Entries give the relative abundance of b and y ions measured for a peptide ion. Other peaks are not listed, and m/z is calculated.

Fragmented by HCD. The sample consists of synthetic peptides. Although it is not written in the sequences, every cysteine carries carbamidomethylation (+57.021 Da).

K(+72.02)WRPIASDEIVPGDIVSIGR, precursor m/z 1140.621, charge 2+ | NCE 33
175.119 349 y(1)
232.140 75 y(2)
345.224 79 y(3)
387.203 154 b(2)
432.257 130 y(4)
531.325 98 y(5)
543.304 400 b(3)
634.835 44 b(10)^2
644.409 999 y(6)
913.510 404 y(9)
1012.579 121 y(10)
1026.537 845 b(8)
1125.663 213 y(11)
1155.579 348 b(9)
1254.705 635 y(12)
1268.663 218 b(10)
1367.732 521 b(11)
1369.732 170 y(13)
1456.764 95 y(14)
1527.801 82 y(15)
1636.833 497 b(14)
1737.938 405 y(17)

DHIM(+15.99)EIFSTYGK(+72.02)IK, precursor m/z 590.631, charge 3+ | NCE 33
147.113 156 y(1)
253.093 257 b(2)
257.110 37 b(4)^2
260.197 132 y(2)
321.631 92 b(5)^2
340.703 42 y(5)^2
366.177 229 b(3)
378.173 18 b(6)^2
460.313 69 y(3)
513.213 315 b(4)
517.334 558 y(4)
642.255 999 b(5)
680.398 496 y(5)
755.339 593 b(6)
781.445 281 y(6)
868.477 493 y(7)
902.408 147 b(7)
1015.546 208 y(8)

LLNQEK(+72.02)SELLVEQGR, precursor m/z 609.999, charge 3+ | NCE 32
175.119 362 y(1)
227.175 205 b(2)
232.140 127 y(2)
294.659 13 y(5)^2
341.218 19 b(3)
351.201 16 y(6)^2
360.199 311 y(3)
399.721 23 b(6)^2
443.237 11 b(7)^2
489.242 999 y(4)
507.759 17 b(8)^2
588.310 795 y(5)
598.320 88 b(5)
615.838 13 y(10)^2
701.394 422 y(6)
744.389 111 y(12)^2
798.436 44 b(6)
814.478 95 y(7)
827.438 10 b(14)^2
885.468 10 b(7)
943.521 59 y(8)
1014.510 137 b(8)
1127.594 72 b(9)
1230.669 11 y(10)

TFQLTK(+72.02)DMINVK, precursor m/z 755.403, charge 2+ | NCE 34
147.113 999 y(1)
246.181 49 y(2)
249.123 201 b(2)
360.224 307 y(3)
377.182 257 b(3)
473.308 117 y(4)
604.349 168 y(5)
682.350 555 b(11)^2
719.376 295 y(6)
919.492 183 y(7)
1020.539 398 y(8)
1133.623 365 y(9)
1261.682 114 y(10)
1363.693 280 b(11)

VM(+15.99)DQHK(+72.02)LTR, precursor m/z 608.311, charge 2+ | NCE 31
175.119 486 y(1)
247.111 266 b(2)
276.167 599 y(2)
362.138 177 b(3)
363.716 148 y(5)^2
389.251 389 y(3)
414.189 16 b(6)^2
427.746 158 y(6)^2
485.259 532 y(7)^2
490.197 93 b(4)
521.255 18 b(8)^2
558.777 853 y(8)^2
589.367 608 y(4)
627.255 149 b(5)
726.426 581 y(5)
827.372 98 b(6)
854.484 352 y(6)
940.456 72 b(7)
969.511 999 y(7)
1041.503 16 b(8)
1116.547 48 y(8)

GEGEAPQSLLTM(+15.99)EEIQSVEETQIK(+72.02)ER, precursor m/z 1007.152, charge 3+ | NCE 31
175.119 999 y(1)
187.071 350 b(2)
244.093 59 b(3)
304.162 527 y(2)
373.135 288 b(4)
373.214 16 y(5)^2
423.738 46 y(6)^2
444.173 290 b(5)
504.278 684 y(3)
617.362 355 y(4)
669.284 177 b(7)
709.860 59 y(11)^2
745.420 511 y(5)
846.468 641 y(6)
869.400 244 b(9)
975.511 506 y(7)
982.484 65 b(10)
1083.532 135 b(11)
1104.553 950 y(8)
1203.622 210 y(9)
1230.567 12 b(12)
1288.642 125 y(21)^2
1290.654 514 y(10)
1358.647 64 b(24)^2
1359.610 17 b(13)
1388.682 101 y(23)^2
1488.652 273 b(14)
1601.736 68 b(15)
1660.839 16 y(13)

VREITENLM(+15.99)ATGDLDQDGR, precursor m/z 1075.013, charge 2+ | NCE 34
175.119 150 y(1)
232.140 999 y(2)
256.177 55 b(2)
475.226 639 y(4)
590.253 54 y(5)
599.351 93 b(5)
703.337 690 y(6)
728.394 122 b(6)
875.385 163 y(8)
955.521 58 b(8)
976.433 115 y(9)
1047.470 144 y(10)
1446.689 186 b(13)
1674.800 105 b(15)
1917.886 87 b(17)

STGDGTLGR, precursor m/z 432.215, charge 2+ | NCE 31
175.119 244 y(1)
189.087 357 b(2)
232.140 107 y(2)
246.108 1 b(3)
252.150 2 y(5)^2
345.224 127 y(3)
361.135 63 b(4)
388.698 28 y(8)^2
418.157 2 b(5)
446.272 48 y(4)
503.294 404 y(5)
618.321 247 y(6)
675.342 999 y(7)
776.390 23 y(8)

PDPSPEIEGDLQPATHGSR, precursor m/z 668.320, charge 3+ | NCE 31
175.119 326 y(1)
213.087 438 b(2)
228.619 24 y(4)^2
310.140 38 b(3)
319.172 84 y(3)
363.188 452 y(7)^2
397.172 368 b(4)
483.759 30 y(9)^2
557.279 56 y(5)
623.267 325 b(6)
690.847 79 y(13)^2
725.369 999 y(7)
736.351 138 b(7)
755.368 48 y(14)^2
803.895 407 y(15)^2
847.411 70 y(16)^2
853.427 85 y(8)
865.394 50 b(8)
895.937 325 y(17)^2
953.451 36 y(18)^2
966.512 56 y(9)
1037.442 105 b(10)
1138.560 86 y(11)
1267.603 73 y(12)
1278.585 7 b(12)

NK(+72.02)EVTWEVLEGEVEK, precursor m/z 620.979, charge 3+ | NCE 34
147.113 314 y(1)
276.155 345 y(2)
315.166 431 b(2)
375.224 210 y(3)
444.209 512 b(3)
543.277 401 b(4)
561.288 690 y(5)
644.325 270 b(5)
690.330 916 y(6)
803.415 999 y(7)
830.404 155 b(6)
902.483 377 y(8)
959.447 296 b(7)
1031.526 90 y(9)

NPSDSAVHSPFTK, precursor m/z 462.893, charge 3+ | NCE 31
147.113 864 y(1)
212.103 272 b(2)
246.644 30 y(4)^2
248.160 516 y(2)
358.690 324 y(6)^2
395.229 86 y(3)
408.224 319 y(7)^2
414.162 28 b(4)
443.743 597 y(8)^2
448.199 15 b(9)^2
487.259 751 y(9)^2
492.282 685 y(4)
501.194 21 b(5)
544.772 267 y(10)^2
570.259 39 b(11)^2
572.231 7 b(6)
579.314 999 y(5)
588.288 700 y(11)^2
636.815 246 y(12)^2
671.299 18 b(7)
716.373 387 y(6)
815.441 142 y(7)
886.478 69 y(8)
973.510 41 y(9)
1088.537 8 y(10)
1175.569 9 y(11)

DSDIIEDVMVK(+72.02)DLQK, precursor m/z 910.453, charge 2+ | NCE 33
147.113 129 y(1)
203.066 84 b(2)
275.171 94 y(2)
318.093 999 b(3)
388.255 137 y(3)
431.177 389 b(4)
503.282 305 y(4)
544.261 67 b(5)
673.304 26 b(6)
703.398 336 y(5)
788.331 26 b(7)
802.467 237 y(6)
887.399 28 b(8)
933.507 287 y(7)
1032.576 131 y(8)
1147.603 149 y(9)
1276.645 249 y(10)
1389.729 148 y(11)